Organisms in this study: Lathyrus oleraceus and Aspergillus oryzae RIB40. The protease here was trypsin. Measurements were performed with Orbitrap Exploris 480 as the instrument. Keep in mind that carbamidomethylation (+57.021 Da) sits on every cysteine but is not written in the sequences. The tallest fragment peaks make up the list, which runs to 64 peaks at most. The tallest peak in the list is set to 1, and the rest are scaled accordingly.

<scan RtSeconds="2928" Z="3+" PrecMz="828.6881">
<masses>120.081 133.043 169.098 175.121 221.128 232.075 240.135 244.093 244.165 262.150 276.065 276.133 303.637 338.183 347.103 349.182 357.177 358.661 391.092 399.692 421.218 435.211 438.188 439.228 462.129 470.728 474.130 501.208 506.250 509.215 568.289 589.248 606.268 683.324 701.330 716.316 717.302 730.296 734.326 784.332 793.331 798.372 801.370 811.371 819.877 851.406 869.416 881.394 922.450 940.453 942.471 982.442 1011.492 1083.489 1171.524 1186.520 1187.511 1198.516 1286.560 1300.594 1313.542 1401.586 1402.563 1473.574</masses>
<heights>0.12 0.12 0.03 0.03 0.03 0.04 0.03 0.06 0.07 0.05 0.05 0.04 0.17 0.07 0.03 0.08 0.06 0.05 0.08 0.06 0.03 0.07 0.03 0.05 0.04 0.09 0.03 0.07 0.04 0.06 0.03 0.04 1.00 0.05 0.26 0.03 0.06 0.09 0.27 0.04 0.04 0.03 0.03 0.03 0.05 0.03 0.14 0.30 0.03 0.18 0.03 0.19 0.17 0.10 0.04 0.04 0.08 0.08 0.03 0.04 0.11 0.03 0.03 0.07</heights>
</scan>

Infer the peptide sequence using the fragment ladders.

The precursor appears at m/z 828.6881 with charge 3+; its neutral mass is 2483.042 Da.

Reading the y ions from the C-terminus, with water plus a proton (19.018) as the start:
y1 175.121: +156.103 = R
y2 262.150: +87.029 = S
y3 349.182: +87.032 = S
y4 509.215: +160.033 = C(+57.02)
y5 606.268: +97.053 = P
y6 734.326: +128.058 = Q
y7 881.394: +147.068 = F
y8 982.442: +101.048 = T
y9 1083.489: +101.047 = T
y10 1198.516: +115.027 = D
y11 1313.542: +115.026 = D
y12 1473.574: +160.032 = C(+57.02)
Last y -> MH+ (whole peptide): 1010.48 = an unresolved gap

b-ion ladder, read starting at the N-terminus, from a single proton (1.007):
b(n) 338.183: +337.176 = an unresolved gap
b(n) 439.228: +101.045 = T
b(n) 701.330: +262.102 = tentatively D + F, order unknown
b(n) 798.372: +97.042 = P
b(n) 869.416: +71.044 = A
b(n) 940.453: +71.037 = A
b(n) 1011.492: +71.039 = A
b(n) 1171.524: +160.032 = C(+57.02)
b(n) 1286.560: +115.036 = D
b(n) 1401.586: +115.026 = D

Combined: [gap 337.176]T[gap 262.102]PAAACDDTTFQPCSSR. These steps give only the mass of each gap.

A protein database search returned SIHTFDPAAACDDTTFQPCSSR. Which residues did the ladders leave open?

337.176 Da is SIH, whose residues add up to 337.175.
262.102 Da is FD, whose residues add up to 262.095.
Its calculated mass is 2483.048 Da, and the precursor gives 2483.042.

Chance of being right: 0.99
Assignments: 120.081 = Imm-F, 133.043 = Imm-C(cam), 169.098 = int PA, 175.121 = y1, 232.075 = int AC, 240.135 = int PAA, 262.150 = y2, 276.065 = int CD, 276.133 = int FQ, 303.637 = y5++, 338.183 = b3, 347.103 = int ACD, 349.182 = y3, 358.661 = y6-H2O++, 391.092 = int CDD, 399.692 = b7++, 421.218 = b4-H2O, 435.211 = b8++, 439.228 = b4, 462.129 = int ACDD, 470.728 = b9++, 501.208 = int HTFD, 506.250 = b10++, 509.215 = y4, 568.289 = b5-H2O, 606.268 = y5, 701.330 = b6, 716.316 = y6-H2O, 717.302 = y6-NH3, 734.326 = y6, 793.331 = b15-H2O++, 798.372 = b7, 851.406 = b8-H2O, 869.416 = b8, 881.394 = y7, 922.450 = b9-H2O, 940.453 = b9, 982.442 = y8, 1011.492 = b10, 1083.489 = y9, 1171.524 = b11, 1198.516 = y10, 1286.560 = b12, 1313.542 = y11, 1401.586 = b13, 1473.574 = y12